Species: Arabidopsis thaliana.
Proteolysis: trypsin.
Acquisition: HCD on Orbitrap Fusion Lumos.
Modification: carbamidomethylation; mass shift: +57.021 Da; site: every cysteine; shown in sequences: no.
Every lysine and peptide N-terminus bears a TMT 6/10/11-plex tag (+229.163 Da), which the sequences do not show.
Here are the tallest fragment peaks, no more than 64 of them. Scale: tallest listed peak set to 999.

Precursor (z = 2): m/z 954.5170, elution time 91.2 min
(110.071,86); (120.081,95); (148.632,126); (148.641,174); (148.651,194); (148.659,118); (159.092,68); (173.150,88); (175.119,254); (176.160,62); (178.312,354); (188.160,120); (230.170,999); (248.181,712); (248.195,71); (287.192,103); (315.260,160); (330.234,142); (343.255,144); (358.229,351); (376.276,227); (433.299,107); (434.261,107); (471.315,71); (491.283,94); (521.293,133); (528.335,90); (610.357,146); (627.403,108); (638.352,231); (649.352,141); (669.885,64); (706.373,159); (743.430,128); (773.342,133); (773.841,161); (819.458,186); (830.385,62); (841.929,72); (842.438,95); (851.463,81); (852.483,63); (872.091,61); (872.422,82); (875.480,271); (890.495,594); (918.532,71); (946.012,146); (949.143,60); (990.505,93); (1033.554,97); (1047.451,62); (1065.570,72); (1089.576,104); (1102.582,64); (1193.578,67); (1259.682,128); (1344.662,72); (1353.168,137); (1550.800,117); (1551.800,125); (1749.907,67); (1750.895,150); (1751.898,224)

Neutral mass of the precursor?
1907.019 Da, from (m/z − 1.00728) × 2.

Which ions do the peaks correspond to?
230.170 is tag ion, 358.229 is b(1), 875.480 is y(7), 175.119 is y(1), 819.458 is b(5), 706.373 is b(4), 946.012 is prec-NH3^2, 330.234 is a(1), 649.352 is b(3), 521.293 is b(2), 1259.682 is y(11), 1551.800 is y(13)+i, 1550.800 is y(13), 1089.576 is y(9), 1033.554 is b(7), 990.505 is y(8), 918.532 is b(6), 1193.578 is b(8)

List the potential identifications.
QYQGIVDCVQTIVR 0.99

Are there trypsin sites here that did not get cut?
No missed sites.